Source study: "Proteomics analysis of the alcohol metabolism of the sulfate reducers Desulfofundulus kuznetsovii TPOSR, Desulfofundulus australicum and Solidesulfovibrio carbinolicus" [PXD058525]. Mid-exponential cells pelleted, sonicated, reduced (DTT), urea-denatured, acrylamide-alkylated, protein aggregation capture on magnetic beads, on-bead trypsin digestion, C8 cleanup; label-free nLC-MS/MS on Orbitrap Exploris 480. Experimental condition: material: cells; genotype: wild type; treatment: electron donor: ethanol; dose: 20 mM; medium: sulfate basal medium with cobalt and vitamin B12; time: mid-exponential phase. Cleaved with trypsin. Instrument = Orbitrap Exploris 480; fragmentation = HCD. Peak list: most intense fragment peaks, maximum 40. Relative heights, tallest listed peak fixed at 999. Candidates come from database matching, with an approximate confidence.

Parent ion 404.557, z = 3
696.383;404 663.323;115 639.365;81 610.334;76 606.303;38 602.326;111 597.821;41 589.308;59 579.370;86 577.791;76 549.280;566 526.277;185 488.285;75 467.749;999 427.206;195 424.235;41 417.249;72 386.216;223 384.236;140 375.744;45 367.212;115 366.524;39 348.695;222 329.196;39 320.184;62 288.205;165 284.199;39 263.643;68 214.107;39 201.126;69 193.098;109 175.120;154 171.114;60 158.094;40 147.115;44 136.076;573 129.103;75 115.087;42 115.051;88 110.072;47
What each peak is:
- 288.205: y_2
- 175.120: y_1
- 384.236: b_3
- 367.212: b_3-NH3
- 602.326: y_5
- 610.334: b_5
- 488.285: y_4
- 417.249: y_3
- 158.094: y_1-NH3
Assignment: QRVPENAEIR
Confidence in the match: very strong
PTMs: none
Elemental formula: C50H86N18O17
Calculated monoisotopic mass: 1210.6418 Da
Protein: Peptidase M48 (C3Y92_07035, A0A4P6HPC3)
Stretches of unproven order: Q1-V3, P4-E5